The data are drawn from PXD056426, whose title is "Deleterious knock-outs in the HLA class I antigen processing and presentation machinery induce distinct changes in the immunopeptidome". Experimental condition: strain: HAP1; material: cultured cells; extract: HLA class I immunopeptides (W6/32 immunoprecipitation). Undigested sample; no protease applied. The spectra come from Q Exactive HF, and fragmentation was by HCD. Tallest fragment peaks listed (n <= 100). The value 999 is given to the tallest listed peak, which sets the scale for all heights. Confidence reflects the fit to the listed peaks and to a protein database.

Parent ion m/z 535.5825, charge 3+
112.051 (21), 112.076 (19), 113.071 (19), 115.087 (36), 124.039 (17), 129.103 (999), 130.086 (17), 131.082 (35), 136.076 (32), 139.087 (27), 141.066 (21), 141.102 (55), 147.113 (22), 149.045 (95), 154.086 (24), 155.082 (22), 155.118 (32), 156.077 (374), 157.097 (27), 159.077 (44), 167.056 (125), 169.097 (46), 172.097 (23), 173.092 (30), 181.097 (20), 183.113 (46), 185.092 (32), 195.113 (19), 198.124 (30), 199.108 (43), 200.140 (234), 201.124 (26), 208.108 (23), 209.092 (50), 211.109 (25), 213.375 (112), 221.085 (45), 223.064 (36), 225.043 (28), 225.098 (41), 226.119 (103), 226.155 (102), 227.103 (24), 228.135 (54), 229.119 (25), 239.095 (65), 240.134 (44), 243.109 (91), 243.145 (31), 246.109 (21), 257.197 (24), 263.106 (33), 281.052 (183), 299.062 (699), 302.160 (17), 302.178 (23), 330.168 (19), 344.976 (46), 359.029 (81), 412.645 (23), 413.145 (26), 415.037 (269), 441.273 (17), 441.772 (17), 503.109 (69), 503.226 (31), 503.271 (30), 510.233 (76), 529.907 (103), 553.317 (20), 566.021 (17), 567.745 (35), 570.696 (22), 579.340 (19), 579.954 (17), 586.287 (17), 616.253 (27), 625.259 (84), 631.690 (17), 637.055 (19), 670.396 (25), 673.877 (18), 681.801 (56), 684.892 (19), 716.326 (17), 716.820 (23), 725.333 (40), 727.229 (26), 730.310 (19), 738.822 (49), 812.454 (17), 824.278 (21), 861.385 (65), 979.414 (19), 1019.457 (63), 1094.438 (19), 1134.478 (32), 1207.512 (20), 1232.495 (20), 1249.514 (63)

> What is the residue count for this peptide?
It has 14 residues.

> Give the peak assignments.
113.071 b2-H2O^2
136.076 immonium Y
156.077 y1
225.098 y2-H2O
226.119 b2-NH3
243.109 y2
243.145 b2
246.109 internal GTS
330.168 y5^2
503.226 y4
510.233 y9^2
529.907 parent-NH3^3
567.745 y10^2
586.287 b5
616.253 y11-H2O^2
625.259 y11^2
681.801 y12^2
716.326 b13-H2O^2
716.820 b13-NH3^2
725.333 b13^2
730.310 y13-NH3^2
738.822 y13^2
861.385 y7
1019.457 y9
1134.478 y10
1232.495 y11-NH3
1249.514 y11

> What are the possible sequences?
KNIDDGTSDRPYSH [0.99]

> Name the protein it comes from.
Large ribosomal subunit protein eL27 (RPL27, P61353), residues 27 to 40.

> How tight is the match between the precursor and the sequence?
Theoretical m/z 535.5815; mass error +1.9 ppm.